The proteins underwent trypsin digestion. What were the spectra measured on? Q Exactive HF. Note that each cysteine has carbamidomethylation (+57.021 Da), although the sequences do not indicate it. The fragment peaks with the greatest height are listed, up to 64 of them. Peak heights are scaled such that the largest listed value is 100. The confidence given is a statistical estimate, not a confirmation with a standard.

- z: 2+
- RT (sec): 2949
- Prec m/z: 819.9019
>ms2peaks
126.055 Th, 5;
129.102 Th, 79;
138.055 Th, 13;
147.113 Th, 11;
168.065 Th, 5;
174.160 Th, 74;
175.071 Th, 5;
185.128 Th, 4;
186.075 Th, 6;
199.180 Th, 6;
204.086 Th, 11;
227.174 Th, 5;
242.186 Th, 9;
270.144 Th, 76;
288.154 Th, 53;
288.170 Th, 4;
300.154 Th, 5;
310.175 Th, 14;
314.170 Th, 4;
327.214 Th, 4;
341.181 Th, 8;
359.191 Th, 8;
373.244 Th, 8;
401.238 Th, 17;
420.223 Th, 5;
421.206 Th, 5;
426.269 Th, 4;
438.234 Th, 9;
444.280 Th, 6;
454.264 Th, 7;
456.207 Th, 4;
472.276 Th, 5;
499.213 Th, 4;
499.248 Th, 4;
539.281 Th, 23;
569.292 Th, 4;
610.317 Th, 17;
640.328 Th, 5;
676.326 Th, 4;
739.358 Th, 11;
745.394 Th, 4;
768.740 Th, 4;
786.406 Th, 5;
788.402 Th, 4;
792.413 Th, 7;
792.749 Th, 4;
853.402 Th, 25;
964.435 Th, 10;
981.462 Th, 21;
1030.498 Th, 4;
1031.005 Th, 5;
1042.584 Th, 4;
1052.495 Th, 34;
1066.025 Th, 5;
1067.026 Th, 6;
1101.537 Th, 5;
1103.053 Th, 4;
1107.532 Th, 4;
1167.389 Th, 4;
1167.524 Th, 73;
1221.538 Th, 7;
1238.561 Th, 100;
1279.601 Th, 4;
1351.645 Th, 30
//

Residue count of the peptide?
The peptide is 15 residues long.

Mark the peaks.
- 147.113: y1 +K
- 310.175: y2 +Y
- 438.234: y3 +Q
- 539.281: y4 +T
- 610.317: y5 +A
- 739.358: y6 +E
- 853.402: y7 +N
- 981.462: y8 +Q
- 1052.495: y9 +A
- 1167.524: y10 +D
- 1238.561: y11 +A
- 1351.645: y12 +I
- 676.326: y12(2+)
- 175.071: b2 +SS
- 288.154: b3 +I
- 401.238: b4 +I
- 472.276: b5 +A
- 129.102: y1-H2O
- 420.223: y3-H2O
- 421.206: y3-NH3
- 964.435: y8-NH3
- 1221.538: y11-NH3
- 270.144: b3-H2O
- 454.264: b5-H2O
- 569.292: b6-H2O
- 640.328: b7-H2O
- 373.244: a4
- 444.280: a5
- 185.128: internal IA
- 199.180: internal II-CO
- 227.174: internal II
- 300.154: internal IAD

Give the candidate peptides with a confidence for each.
SSIIADAQNEATQYK
Posterior probability: 0.99

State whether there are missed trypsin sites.
No site was missed.

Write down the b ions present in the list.
b2, b3, b4 and b5.